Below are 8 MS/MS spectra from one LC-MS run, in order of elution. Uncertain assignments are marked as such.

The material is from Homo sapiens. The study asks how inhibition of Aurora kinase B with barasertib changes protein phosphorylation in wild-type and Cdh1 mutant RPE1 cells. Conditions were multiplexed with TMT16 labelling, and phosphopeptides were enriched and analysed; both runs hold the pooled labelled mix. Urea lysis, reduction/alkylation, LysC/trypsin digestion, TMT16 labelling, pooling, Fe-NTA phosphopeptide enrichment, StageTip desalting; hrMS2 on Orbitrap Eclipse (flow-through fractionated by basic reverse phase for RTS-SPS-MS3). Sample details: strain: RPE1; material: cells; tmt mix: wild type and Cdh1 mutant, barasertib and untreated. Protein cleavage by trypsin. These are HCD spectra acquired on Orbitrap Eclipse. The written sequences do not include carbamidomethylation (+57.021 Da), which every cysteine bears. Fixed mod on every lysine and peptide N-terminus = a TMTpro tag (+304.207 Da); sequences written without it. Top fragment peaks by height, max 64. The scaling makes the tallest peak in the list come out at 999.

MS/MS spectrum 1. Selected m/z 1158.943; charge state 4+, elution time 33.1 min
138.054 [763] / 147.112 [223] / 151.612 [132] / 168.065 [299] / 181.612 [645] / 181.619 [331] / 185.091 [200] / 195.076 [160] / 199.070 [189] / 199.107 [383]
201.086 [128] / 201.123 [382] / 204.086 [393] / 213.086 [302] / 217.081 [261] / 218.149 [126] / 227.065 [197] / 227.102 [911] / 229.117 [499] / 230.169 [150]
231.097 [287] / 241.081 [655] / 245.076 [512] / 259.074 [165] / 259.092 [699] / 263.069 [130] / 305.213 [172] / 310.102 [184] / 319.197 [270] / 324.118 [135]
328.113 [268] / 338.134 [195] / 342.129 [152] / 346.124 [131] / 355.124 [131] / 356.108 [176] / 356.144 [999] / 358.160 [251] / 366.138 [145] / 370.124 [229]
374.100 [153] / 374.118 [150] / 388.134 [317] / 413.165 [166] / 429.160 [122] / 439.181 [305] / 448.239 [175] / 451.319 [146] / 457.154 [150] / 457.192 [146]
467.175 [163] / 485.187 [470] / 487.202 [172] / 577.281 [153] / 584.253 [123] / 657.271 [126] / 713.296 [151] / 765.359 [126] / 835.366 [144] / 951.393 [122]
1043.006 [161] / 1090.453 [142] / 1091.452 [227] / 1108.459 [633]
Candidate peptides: not identified

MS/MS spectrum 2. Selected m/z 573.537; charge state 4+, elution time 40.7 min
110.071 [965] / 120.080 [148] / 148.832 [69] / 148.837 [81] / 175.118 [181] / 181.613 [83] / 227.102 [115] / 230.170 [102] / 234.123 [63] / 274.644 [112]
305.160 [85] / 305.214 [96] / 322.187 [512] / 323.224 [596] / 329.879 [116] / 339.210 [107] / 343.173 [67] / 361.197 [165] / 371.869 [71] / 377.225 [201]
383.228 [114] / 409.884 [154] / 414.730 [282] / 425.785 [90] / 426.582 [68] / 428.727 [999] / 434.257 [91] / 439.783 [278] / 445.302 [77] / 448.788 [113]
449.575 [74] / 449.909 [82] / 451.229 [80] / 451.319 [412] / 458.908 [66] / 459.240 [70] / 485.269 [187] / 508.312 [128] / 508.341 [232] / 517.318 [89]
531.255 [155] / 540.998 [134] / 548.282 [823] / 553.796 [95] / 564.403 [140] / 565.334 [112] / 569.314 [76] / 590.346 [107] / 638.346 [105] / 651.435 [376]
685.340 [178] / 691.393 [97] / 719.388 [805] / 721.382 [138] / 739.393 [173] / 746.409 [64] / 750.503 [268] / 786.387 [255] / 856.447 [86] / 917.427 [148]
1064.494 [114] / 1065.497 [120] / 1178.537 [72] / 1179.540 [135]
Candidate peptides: unknown

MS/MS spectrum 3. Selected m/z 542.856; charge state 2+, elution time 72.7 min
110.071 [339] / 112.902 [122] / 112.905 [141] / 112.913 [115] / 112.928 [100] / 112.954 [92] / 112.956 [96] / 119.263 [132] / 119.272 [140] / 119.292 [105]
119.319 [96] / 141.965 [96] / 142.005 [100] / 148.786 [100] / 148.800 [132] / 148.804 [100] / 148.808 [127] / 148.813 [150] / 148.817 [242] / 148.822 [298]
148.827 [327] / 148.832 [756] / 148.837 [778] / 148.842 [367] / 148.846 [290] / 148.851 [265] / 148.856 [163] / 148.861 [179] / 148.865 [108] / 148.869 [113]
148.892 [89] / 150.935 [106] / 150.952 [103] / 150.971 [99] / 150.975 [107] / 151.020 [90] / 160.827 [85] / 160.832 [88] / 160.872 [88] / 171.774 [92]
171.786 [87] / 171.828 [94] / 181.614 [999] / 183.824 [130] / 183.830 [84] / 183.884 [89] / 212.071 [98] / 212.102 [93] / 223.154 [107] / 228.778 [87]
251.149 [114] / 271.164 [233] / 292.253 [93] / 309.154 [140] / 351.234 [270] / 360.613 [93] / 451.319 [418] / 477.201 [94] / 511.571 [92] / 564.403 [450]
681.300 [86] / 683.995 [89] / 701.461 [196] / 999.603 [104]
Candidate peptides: none found

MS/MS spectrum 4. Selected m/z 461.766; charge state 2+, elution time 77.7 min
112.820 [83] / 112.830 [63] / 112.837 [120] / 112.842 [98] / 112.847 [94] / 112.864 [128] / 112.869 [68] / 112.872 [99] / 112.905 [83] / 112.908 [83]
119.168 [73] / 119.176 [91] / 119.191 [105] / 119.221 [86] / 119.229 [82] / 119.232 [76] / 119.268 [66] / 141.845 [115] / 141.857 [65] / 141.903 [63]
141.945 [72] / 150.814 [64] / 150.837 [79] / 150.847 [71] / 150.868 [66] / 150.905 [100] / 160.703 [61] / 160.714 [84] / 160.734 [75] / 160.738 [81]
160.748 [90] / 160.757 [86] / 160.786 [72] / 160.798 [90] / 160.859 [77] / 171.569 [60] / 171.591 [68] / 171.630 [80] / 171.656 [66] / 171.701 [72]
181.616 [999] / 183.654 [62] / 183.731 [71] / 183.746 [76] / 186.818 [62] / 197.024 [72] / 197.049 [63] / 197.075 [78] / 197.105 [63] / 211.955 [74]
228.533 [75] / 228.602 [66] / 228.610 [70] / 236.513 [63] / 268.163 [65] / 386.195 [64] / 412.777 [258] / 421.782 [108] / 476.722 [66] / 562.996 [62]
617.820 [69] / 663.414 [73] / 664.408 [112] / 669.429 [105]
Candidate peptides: no confident match

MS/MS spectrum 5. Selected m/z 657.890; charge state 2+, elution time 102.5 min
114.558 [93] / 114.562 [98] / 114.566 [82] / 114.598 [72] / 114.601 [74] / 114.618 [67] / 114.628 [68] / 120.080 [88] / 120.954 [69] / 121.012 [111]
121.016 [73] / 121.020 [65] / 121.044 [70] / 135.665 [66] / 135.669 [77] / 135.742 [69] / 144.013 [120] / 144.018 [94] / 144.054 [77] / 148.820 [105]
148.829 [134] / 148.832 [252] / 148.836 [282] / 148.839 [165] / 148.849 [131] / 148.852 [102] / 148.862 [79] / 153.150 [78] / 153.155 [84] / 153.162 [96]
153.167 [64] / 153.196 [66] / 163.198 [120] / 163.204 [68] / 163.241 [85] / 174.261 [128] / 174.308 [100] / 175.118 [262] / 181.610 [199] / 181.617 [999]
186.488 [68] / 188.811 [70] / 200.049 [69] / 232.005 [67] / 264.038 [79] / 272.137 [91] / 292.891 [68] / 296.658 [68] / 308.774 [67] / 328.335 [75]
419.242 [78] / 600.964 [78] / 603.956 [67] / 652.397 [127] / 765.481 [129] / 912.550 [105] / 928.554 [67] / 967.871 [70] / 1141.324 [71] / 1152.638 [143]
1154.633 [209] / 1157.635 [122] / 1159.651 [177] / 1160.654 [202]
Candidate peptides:
* SIFLFLDR, probability 65%
Fragment matches: y1 = 175.118 | b3 = 652.397 | b4 = 765.481 | b5 = 912.550 | y2-H2O = 272.137 | imm(F) = 120.080

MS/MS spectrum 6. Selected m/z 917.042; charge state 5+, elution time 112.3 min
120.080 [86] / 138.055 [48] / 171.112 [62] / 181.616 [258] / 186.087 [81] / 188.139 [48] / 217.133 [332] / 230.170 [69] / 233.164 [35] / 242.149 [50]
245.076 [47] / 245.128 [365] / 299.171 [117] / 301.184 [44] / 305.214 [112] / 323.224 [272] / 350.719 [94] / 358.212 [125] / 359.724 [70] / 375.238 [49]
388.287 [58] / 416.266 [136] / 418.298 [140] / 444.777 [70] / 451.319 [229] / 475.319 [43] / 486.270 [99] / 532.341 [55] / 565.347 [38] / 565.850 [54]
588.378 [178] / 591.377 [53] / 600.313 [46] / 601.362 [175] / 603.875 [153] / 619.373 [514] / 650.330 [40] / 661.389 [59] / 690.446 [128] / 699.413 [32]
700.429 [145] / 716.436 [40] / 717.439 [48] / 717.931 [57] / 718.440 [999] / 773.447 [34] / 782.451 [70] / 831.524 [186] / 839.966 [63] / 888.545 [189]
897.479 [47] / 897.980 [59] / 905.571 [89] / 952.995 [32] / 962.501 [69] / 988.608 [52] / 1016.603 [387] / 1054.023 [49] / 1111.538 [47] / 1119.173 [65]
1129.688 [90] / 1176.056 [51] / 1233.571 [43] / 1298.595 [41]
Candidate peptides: no confident match

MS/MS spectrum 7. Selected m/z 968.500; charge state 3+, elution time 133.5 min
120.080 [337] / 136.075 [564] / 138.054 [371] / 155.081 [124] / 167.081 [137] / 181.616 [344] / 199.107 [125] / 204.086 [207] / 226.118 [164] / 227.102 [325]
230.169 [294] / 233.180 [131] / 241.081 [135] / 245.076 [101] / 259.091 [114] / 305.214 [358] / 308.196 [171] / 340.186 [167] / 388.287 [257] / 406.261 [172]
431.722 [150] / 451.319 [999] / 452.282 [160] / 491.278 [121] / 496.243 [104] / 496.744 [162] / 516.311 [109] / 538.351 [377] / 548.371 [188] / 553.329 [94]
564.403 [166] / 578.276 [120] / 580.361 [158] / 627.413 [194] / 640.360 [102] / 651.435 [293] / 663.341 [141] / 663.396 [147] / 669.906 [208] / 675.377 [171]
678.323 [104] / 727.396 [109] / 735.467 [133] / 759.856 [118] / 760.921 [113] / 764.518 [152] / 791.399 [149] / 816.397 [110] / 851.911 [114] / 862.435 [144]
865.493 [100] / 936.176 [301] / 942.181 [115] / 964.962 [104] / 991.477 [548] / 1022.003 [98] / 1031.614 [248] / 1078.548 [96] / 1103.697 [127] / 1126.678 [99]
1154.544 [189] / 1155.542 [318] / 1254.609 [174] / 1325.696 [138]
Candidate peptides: unknown

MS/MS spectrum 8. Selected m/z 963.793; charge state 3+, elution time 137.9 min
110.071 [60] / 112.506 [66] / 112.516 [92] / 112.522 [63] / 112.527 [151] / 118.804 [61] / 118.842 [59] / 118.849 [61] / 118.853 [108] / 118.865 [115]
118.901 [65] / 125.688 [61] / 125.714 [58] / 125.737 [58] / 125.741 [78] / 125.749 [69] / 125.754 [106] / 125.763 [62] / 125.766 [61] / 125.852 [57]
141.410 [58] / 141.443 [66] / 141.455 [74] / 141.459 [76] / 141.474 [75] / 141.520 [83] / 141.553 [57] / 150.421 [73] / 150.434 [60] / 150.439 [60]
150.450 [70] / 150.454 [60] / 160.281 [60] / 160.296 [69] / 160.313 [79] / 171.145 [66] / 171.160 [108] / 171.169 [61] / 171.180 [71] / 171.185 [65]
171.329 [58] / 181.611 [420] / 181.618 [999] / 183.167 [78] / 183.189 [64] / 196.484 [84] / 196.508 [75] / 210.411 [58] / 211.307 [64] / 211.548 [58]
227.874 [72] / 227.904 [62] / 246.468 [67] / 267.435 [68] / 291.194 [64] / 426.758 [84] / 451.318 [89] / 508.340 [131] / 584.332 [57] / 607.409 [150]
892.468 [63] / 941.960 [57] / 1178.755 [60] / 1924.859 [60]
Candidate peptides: not identified